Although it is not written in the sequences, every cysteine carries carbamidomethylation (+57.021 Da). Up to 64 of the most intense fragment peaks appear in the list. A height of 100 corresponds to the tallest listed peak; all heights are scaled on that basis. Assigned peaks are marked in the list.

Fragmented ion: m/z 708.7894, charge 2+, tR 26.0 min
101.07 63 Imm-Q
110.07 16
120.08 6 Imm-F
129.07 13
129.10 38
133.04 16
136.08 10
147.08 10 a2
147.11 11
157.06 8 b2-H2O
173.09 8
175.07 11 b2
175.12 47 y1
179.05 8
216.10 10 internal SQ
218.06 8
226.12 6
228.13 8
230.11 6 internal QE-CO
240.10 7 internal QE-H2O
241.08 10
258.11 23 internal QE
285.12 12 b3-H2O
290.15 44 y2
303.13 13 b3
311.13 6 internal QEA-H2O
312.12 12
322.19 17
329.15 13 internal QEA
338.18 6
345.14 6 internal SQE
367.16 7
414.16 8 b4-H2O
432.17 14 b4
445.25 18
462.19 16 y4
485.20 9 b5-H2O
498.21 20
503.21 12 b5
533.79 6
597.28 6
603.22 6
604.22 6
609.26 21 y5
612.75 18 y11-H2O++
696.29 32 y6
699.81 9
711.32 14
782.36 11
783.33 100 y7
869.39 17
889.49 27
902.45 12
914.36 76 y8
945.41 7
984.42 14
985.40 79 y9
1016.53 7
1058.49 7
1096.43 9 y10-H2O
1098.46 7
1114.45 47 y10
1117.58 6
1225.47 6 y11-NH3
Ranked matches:
* SSQEAMSSFGDDR (very strong, 99%)
Mods: none; Molecular formula: C55H85N17O25S; Cleavages seen: 10 of 12; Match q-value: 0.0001; Observed mass: 1415.564 Da; Peptide ends: one end was not made by the enzyme; Order not fixed by the main ion series: G10-D11

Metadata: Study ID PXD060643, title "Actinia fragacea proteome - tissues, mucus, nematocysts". The sample material stems from Actinia fragacea. Sample details: extract: SDT buffer protein extract, trypsin digest. Enzymatic digestion was performed using trypsin. The measurements used Q Exactive HF as the mass spectrometer and HCD for fragmentation.